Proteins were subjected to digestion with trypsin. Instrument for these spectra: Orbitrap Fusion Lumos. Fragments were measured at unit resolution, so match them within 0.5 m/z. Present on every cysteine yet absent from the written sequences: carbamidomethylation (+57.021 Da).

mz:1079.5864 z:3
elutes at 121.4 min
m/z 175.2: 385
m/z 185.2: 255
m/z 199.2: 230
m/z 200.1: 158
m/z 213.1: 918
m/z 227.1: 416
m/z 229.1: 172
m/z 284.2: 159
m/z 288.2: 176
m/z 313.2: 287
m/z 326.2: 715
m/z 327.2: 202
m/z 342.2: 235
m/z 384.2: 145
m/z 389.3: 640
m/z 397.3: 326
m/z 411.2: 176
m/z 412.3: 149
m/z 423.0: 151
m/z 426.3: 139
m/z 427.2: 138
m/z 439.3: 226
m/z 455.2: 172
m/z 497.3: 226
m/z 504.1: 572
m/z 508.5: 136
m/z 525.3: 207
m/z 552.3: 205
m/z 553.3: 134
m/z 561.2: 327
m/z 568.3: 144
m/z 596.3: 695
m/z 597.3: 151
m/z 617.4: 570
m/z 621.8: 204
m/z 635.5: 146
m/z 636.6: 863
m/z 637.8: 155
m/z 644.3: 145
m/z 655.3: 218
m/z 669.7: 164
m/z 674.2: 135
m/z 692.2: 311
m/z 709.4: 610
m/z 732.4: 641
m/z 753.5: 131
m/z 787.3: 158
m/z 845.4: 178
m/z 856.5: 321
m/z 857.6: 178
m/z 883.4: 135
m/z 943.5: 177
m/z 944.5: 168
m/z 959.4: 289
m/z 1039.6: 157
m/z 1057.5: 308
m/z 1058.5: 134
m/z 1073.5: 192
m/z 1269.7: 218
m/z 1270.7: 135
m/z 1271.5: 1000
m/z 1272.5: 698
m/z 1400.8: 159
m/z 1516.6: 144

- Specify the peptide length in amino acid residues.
  Residue count: 29.

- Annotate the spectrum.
  - 1271.5: y11
- 213.1: b2
- 636.6: y11++
- 326.2: b3
- 1272.5: y11 isotope
- 596.3: b6
- 732.4: y6
- 389.3: y3
- 709.4: b7
- 504.1: y4
- 617.4: y5
- 175.2: y1
- 397.3: b4
- 856.5: b8
- 1057.5: b10
- 959.4: y8
- 185.2: a2
- 199.2: b4++
- 497.3: a5
- 1269.7: b12
- 525.3: b5
- 1073.5: y9
- 845.4: y7
- 857.6: b8 isotope
- 943.5: b9
- 288.2: y2
- 1400.8: y12
- 1039.6: b10-H2O
- 597.3: b6 isotope
- 635.5: b12++
- 568.3: a6
- 1270.7: b12 isotope
- 1058.5: b10 isotope

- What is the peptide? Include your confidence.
  VLLAQALFSNPDILLLDEPTNNLDIDTIR
Certainty: 99%

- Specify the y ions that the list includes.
  y1, y2, y3, y4, y5, y6, y7, y8, y9, y11 and y12.

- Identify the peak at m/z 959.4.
  The identity of the m/z 959.4 peak is y8: the last 8 residues (NLDIDTIR), charge 1+.

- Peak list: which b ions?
  b2, b3, b4, b5, b6, b7, b8, b9, b10 and b12.